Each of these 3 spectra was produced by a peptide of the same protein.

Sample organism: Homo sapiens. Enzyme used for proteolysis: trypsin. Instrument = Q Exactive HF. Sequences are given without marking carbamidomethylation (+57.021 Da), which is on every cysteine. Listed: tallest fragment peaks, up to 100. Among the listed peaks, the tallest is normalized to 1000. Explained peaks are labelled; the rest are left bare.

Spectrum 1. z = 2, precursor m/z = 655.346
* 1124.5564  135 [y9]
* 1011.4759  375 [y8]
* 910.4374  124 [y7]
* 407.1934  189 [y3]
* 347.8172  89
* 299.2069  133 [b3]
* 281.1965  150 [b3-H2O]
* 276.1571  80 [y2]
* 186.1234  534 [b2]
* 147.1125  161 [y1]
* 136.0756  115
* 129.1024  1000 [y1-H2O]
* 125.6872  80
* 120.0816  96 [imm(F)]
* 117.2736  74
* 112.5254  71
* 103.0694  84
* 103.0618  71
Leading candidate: GKLTFENIMEK (secure)

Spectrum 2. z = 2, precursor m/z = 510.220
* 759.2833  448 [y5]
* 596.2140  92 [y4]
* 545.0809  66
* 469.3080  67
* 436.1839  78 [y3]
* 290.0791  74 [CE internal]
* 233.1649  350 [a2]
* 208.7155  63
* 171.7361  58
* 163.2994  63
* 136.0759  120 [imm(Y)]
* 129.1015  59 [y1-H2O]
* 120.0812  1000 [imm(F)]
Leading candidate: FLYCCEK (secure)

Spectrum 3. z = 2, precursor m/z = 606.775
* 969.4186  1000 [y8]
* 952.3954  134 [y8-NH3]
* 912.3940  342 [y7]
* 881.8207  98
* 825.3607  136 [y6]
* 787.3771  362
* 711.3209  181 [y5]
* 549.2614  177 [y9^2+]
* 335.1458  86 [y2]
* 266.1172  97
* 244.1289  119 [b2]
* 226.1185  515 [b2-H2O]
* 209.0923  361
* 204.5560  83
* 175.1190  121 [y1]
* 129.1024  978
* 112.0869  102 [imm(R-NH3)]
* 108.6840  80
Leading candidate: DKGSNTFQCR (secure)

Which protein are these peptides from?
Nesprin-2 (SYNE2, Q8WXH0).